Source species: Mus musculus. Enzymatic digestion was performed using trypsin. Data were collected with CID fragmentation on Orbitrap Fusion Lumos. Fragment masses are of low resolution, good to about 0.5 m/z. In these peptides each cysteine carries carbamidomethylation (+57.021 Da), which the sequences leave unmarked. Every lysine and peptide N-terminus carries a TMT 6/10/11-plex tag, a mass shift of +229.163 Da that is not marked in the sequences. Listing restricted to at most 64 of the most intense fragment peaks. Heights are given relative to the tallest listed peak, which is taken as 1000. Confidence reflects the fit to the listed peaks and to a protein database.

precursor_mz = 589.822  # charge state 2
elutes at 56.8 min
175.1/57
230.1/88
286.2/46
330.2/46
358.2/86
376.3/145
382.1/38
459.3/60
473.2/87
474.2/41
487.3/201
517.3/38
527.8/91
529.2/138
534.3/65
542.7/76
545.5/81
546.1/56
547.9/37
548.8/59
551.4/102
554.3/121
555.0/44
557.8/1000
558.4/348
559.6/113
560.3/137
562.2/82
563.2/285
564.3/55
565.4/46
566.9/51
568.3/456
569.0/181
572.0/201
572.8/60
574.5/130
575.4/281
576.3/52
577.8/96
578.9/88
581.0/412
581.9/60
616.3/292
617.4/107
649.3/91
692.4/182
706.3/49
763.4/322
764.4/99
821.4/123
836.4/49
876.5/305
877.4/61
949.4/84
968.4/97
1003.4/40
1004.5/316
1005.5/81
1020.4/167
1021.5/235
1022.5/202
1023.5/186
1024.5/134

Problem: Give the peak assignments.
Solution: 175.1 is y(1)+; 286.2 is y(2)-NH3+; 330.2 is a(1)+; 358.2 is b(1)+; 459.3 is a(2)+; 487.3 is b(2)+; 563.2 is y(4)+; 564.3 is y(4)+ isotope; 581.0 is precursor-H2O++; 616.3 is b(3)+; 617.4 is b(3)+ isotope; 692.4 is y(5)+; 763.4 is b(4)+; 764.4 is b(4)+ isotope; 821.4 is y(6)+; 876.5 is b(5)+; 877.4 is b(5)+ isotope; 1004.5 is b(6)+; 1005.5 is b(6)+ isotope

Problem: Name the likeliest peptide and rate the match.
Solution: QEEFLQR
Match probability: 0.99
Could also be: none found

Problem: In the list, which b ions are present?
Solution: b1, b2, b3, b4, b5 and b6.

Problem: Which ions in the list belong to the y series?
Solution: y1, y4, y5 and y6.

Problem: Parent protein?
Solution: MYG1 exonuclease (Myg1, Q9JK81), residues 224 to 230 (other genes whose proteins hold it: 1).